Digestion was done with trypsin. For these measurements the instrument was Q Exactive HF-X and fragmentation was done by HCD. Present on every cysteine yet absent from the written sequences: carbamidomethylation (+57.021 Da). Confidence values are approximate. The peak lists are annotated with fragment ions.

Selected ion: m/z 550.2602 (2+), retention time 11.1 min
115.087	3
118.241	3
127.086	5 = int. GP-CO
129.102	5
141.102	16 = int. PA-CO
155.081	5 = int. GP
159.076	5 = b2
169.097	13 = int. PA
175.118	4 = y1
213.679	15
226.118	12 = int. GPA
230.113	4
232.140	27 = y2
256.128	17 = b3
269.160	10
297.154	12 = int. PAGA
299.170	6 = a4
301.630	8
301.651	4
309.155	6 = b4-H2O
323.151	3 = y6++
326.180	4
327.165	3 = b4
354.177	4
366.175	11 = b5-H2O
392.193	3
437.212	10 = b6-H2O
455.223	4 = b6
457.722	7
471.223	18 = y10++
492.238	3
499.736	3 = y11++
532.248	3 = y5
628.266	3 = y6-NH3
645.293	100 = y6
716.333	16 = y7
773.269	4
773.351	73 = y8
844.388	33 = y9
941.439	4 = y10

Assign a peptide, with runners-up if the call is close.
TGPAGAP[+15.9949]GQDGR (good)

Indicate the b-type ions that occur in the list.
b2, b3, b4 and b6.

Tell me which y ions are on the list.
y1, y2, y5, y6, y7, y8, y9, y10 and y11.